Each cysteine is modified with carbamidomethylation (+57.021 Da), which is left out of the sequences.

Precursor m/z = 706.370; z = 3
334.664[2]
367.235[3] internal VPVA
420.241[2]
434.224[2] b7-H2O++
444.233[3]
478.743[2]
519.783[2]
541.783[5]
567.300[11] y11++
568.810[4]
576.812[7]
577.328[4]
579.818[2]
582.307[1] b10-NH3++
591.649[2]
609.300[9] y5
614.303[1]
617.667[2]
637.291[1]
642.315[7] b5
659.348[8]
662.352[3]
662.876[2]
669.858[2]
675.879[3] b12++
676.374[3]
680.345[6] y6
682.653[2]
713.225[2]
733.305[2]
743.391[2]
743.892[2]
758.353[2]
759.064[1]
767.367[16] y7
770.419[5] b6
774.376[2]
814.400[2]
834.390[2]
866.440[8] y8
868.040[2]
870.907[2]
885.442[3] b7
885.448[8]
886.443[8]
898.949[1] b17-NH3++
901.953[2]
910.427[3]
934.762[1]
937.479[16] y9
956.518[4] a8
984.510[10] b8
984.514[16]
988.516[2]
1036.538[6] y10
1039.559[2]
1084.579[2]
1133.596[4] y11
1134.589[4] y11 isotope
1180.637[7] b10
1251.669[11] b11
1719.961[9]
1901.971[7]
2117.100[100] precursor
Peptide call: REENLKDVPVAVSAFSAER
Conf.: 0.99
Elemental formula: C91H149N27O31
Explained intensity: 63%
Bond coverage: 10 of 18
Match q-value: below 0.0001
Taxon: Caulobacter vibrioides

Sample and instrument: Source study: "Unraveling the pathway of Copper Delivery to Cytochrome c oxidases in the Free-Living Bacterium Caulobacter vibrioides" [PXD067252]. The sample originates from Caulobacter vibrioides NA1000. Recorded for this sample: strain: NA1000; material: whole cells. The peptides result from digestion with trypsin. Acquisition was done on timsTOF Pro.